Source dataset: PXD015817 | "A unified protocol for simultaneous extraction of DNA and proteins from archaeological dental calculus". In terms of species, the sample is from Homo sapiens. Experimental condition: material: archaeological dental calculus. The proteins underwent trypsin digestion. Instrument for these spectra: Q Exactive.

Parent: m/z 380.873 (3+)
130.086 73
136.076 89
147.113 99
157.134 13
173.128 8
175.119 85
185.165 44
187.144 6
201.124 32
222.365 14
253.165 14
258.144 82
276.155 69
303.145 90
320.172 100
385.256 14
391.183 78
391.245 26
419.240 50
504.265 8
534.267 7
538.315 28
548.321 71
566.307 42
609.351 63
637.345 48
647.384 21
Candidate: YRVFALDQ[+0.9840]K
Reliability: 99%
Modified residues: deamidation on Q8
Formula: C53H81N13O15
Monoisotopic mass: 1139.5975 Da
Explained intensity: 74%
Bonds covered: 7 of 8
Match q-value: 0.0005
Annotated peaks: 130.086 = y1-NH3 | 136.076 = immonium Y | 147.113 = y1 | 258.144 = y2-H2O | 276.155 = y2 | 303.145 = b2-NH3 | 320.172 = b2 | 391.183 = y3 | 391.245 = a3 | 419.240 = b3 | 504.265 = y4 | 538.315 = a4 | 566.307 = b4 | 609.351 = a5 | 637.345 = b5